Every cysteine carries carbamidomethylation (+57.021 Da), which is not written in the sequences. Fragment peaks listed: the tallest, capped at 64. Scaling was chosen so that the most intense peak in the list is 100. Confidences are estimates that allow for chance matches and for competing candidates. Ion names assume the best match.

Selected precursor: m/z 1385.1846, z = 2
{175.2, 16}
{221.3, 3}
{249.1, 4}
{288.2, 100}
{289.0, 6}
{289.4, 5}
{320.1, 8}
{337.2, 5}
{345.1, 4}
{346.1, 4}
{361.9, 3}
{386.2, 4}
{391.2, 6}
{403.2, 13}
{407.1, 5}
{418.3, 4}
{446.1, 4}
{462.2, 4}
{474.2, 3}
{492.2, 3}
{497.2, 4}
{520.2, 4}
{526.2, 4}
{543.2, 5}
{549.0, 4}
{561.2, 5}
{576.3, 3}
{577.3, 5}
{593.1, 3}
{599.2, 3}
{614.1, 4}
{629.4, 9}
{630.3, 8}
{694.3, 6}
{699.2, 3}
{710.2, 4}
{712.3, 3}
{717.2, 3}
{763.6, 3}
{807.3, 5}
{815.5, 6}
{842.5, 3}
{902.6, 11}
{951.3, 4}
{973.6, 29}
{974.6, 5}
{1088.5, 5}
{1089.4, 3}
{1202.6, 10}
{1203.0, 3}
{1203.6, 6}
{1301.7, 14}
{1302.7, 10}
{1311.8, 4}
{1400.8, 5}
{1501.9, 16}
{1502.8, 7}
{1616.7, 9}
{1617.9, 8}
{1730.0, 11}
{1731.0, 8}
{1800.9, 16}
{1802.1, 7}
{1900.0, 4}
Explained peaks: 175.2 y(1), 288.2 y(2), 386.2 y(3)-17, 403.2 y(3), 446.1 b(5)-18, 593.1 b(6)-18, 629.4 y(5), 694.3 b(7)-18, 712.3 b(7), 815.5 y(7), 842.5 a(9), 902.6 y(8), 951.3 b(10)-18, 973.6 y(9), 974.6 y(9) 13C, 1088.5 y(10), 1089.4 y(10) 13C, 1202.6 y(11), 1301.7 y(12), 1302.7 y(12) 13C, 1400.8 y(13), 1501.9 y(14), 1502.8 y(14) 13C, 1616.7 y(15), 1617.9 y(15) 13C, 1730.0 y(16), 1731.0 y(16) 13C, 1800.9 y(17), 1802.1 y(17) 13C, 1900.0 y(18)
Rank 1: GYAGDM(+15.99)TSAVALDTVVNDASSVLIDIR
Confidence: 99%
Other candidates: none in contention
Formula: C117H193N31O44S; Mass error: +0.3 ppm; Explained intensity: 70%; Cleavages seen: 17 of 26; From protein: Rhodanese domain-containing protein (CHLRE_12g497300v5, A8JGM1); Protein's organism: Chlamydomonas reinhardtii

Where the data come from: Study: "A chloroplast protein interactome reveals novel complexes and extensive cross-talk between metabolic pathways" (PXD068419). Source species: Chlamydomonas reinhardtii. Affinity purification-mass spectrometry of Venus-3xFLAG-tagged chloroplast proteins in Chlamydomonas reinhardtii was used to map chloroplast protein-protein interactions. Each tagged bait line was purified twice from independently grown cultures, and co-purifying proteins were identified by LC-MS/MS. Sample details: material: cells; genotype: expressing Venus-3xFLAG-tagged chloroplast protein; treatment: anti-FLAG affinity purification; medium: TP medium, air bubbling, 150 umol photons m-2 s-1 light; extract: FLAG pull-down eluate, in-gel tryptic digest. The digesting enzyme was trypsin. Data were collected on Orbitrap Fusion Lumos. The fragment scans are low resolution (about ±0.5 m/z).